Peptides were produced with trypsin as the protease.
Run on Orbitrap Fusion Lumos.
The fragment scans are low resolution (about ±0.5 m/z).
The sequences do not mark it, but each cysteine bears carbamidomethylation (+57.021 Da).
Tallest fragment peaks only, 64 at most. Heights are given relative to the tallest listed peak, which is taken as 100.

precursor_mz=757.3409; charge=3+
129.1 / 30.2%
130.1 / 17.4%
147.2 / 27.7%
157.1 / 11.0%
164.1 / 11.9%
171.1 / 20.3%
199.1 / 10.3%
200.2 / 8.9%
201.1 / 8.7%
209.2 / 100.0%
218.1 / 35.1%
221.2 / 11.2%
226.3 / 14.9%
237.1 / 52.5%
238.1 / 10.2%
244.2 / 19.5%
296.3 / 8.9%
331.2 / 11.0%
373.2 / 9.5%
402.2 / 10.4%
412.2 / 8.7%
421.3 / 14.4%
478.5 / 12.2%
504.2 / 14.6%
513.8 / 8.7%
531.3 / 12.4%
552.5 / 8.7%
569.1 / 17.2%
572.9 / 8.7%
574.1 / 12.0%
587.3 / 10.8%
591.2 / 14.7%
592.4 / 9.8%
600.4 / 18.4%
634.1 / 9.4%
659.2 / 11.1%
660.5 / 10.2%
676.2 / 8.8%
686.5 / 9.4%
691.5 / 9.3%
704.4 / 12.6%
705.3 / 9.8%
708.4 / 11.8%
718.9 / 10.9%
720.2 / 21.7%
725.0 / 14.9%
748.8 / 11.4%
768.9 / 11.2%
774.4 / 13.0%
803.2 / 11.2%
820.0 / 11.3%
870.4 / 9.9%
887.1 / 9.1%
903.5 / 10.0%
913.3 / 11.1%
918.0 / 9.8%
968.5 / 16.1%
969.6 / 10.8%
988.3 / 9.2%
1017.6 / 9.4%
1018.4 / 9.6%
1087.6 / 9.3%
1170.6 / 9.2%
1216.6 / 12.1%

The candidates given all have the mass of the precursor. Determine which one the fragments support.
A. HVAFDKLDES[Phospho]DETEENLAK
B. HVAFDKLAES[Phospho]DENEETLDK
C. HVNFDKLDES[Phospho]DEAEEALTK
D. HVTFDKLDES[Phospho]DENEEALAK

Choice D (HVTFDKLDES[Phospho]DENEEALAK). Matches (b and y ions) = 8 for A, 4 for B, 6 for C and 16 for D.

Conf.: almost certain
Fragment assignments: [(129.1, "y1-18"), (147.2, "y1"), (209.2, "a2"), (218.1, "y2"), (237.1, "b2"), (331.2, "y3"), (402.2, "y4"), (421.3, "b7^2"), (531.3, "y5"), (600.4, "b5"), (660.5, "y6"), (725.0, "parent-98^3"), (748.8, "b12^2"), (774.4, "y7"), (870.4, "b14^2"), (903.5, "y8"), (918.0, "y16-98^2"), (968.5, "y17-98^2"), (1017.6, "y17^2"), (1018.4, "y9")]